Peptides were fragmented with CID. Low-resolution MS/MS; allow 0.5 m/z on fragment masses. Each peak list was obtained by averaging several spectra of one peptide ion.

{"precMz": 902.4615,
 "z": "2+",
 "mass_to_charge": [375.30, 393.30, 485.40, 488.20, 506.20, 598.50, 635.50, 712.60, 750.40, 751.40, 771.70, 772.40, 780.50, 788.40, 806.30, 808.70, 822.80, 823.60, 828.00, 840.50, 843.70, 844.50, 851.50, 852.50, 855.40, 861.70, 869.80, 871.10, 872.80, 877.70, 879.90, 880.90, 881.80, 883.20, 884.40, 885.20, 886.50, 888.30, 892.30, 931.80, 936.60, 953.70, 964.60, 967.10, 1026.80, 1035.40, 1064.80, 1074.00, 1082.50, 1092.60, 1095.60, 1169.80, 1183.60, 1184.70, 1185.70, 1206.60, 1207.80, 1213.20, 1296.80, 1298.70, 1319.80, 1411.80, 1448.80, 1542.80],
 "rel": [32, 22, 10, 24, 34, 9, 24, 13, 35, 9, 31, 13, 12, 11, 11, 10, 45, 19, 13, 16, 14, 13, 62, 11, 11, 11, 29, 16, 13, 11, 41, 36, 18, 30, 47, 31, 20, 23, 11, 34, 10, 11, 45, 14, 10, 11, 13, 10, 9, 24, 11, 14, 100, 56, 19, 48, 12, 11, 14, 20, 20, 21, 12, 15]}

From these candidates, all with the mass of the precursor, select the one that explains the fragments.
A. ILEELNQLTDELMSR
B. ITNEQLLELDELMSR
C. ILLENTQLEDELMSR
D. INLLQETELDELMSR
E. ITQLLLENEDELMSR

Answer: A

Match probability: 99%
Ion assignments: 375.30 [y3-H2O]; 393.30 [y3]; 485.40 [b4]; 506.20 [y4]; 598.50 [b5]; 635.50 [y5]; 712.60 [b6]; 750.40 [y6]; 751.40 [y6 iso1]; 840.50 [b7]; 851.50 [y7]; 852.50 [y7 iso1]; 936.60 [b8-NH3]; 953.70 [b8]; 964.60 [y8]; 1092.60 [y9]; 1169.80 [b10]; 1206.60 [y10]; 1298.70 [b11]; 1319.80 [y11]; 1411.80 [b12]; 1448.80 [y12]; 1542.80 [b13]